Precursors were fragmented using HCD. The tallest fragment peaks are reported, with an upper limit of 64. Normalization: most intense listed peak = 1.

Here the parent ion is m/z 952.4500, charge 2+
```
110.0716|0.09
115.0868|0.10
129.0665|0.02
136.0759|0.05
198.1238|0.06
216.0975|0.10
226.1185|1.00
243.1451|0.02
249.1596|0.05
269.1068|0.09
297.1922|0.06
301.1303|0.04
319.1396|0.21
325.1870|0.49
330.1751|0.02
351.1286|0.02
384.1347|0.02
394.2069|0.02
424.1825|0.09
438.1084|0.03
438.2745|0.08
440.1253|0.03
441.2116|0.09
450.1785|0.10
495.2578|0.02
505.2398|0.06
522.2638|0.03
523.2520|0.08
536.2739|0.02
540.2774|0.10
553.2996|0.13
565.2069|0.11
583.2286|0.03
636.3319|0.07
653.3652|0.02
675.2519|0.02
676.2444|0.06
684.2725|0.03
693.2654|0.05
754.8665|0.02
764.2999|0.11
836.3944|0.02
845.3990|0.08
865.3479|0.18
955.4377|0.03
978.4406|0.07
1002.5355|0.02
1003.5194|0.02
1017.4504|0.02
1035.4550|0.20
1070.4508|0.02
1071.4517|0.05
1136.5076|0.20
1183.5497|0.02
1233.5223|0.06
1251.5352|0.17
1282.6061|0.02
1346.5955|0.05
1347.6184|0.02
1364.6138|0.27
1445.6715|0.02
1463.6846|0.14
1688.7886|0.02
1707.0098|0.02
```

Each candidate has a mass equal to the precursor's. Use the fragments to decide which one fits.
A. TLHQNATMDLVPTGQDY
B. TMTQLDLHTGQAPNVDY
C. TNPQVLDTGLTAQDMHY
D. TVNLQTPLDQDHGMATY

Answer: C
Number of matched b and y ions: 1 for A, 2 for B, 17 for C and 0 for D.

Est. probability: 99%
Assigned peaks:
319.1396	y2
450.1785	y3
565.2069	y4
693.2654	y5
764.2999	y6
865.3479	y7
978.4406	y8
1035.4550	y9
1136.5076	y10
1251.5352	y11
1364.6138	y12
1463.6846	y13
1688.7886	y15
216.0975	b2
441.2116	b4
540.2774	b5
653.3652	b6
301.1303	y2-H2O
675.2519	y5-H2O
676.2444	y5-NH3
1017.4504	y9-H2O
1233.5223	y11-H2O
1346.5955	y12-H2O
1445.6715	y13-H2O
836.3944	y15-NH3 2+
424.1825	b4-NH3
522.2638	b5-H2O
523.2520	b5-NH3
636.3319	b6-NH3
198.1238	internal-PQ-CO
226.1185	internal-PQ
269.1068	internal-MH
325.1870	internal-PQV
384.1347	internal-DMH
553.2996	internal-PQVLD
110.0716	Imm-H
136.0759	Imm-Y